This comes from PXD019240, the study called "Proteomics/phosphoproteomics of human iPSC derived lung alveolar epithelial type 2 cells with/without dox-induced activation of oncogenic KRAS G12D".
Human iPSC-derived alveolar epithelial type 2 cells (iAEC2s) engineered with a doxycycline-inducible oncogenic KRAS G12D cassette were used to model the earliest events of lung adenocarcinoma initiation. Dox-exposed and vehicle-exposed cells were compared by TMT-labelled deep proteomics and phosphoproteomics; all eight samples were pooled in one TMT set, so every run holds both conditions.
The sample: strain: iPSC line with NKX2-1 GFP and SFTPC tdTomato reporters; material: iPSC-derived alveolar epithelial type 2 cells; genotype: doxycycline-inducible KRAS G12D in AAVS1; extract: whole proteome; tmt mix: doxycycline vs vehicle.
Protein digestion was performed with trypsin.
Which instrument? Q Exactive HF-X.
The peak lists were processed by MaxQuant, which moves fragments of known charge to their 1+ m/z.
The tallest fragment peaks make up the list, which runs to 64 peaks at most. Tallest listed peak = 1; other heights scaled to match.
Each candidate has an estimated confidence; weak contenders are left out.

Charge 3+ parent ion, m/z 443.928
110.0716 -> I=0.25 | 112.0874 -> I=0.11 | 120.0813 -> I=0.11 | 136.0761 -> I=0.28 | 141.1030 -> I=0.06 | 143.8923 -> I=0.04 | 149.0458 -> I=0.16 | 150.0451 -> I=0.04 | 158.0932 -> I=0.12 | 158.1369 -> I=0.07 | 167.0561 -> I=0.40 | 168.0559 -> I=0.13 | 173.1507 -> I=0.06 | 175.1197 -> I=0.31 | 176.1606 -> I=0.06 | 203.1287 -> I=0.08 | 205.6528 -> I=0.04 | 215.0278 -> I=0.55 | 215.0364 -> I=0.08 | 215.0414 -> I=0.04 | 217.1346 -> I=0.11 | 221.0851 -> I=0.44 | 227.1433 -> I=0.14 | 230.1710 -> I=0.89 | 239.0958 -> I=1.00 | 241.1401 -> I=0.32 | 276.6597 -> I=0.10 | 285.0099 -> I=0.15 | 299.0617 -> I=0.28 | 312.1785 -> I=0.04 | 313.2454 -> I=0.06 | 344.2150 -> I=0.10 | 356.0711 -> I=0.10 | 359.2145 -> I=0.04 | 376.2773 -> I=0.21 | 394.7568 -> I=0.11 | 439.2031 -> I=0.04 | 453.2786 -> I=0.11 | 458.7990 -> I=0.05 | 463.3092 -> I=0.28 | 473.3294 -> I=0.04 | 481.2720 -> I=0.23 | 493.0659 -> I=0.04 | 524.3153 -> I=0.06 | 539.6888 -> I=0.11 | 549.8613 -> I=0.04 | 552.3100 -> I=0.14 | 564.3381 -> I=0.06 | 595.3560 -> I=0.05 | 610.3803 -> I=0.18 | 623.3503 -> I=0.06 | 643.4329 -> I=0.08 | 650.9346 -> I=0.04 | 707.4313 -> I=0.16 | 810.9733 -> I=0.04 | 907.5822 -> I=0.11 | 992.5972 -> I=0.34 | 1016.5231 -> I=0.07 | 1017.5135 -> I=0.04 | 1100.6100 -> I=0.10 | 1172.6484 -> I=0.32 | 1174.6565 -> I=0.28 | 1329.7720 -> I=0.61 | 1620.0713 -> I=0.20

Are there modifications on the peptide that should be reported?
Yes. To report: a TMT 6/10/11-plex tag on the N-terminus and a TMT 6/10/11-plex tag on K8.

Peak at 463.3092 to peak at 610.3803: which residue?
The match is phenylalanine (F): gap 147.0711, residue mass 147.0684.

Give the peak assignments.
110.0716: imm(H), 120.0813: imm(F), 230.1710: tag ion, 241.1401: b2^2+, 276.6597: b3^2+, 312.1785: b4^2+, 344.2150: b1, 376.2773: y1, 453.2786: a2, 463.3092: y2, 481.2720: b2, 524.3153: a3, 552.3100: b3, 595.3560: a4, 610.3803: y3, 623.3503: b4, 707.4313: y4, 1329.7720: precursor

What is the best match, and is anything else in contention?
[+229.1629]-NHAAPFSK[+229.1629]
Reliability: very strong, 99%
Alternatives: none